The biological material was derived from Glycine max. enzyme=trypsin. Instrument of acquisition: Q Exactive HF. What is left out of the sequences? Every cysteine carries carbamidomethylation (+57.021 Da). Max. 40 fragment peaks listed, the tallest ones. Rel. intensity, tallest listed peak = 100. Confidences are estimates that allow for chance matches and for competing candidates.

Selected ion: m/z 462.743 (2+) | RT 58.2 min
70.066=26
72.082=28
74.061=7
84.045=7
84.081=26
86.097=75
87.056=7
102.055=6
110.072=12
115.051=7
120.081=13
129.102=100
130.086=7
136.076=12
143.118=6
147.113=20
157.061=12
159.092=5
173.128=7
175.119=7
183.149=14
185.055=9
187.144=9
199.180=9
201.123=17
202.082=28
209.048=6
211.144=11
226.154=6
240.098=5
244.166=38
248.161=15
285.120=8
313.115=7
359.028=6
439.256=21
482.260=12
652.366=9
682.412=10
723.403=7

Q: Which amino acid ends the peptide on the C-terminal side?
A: K = lysine.

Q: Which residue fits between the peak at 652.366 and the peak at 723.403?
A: The interval measures 71.037 and matches alanine (A), residue mass 71.037.

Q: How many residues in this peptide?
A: Number of residues: 9.

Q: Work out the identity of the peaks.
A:
147.113,y1
248.161,y2
482.260,y4
652.366,y6
723.403,y7
202.082,b2
129.102,y1-H2O
130.086,y1-NH3
185.055,b2-NH3
313.115,b4-NH3
74.061,Imm-T
84.081,Imm-K-NH3
86.097,Imm-L/I
87.056,Imm-N
120.081,Imm-F

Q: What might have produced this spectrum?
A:
1. SNAGLSFTK - 0.99

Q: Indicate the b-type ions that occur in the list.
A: b2.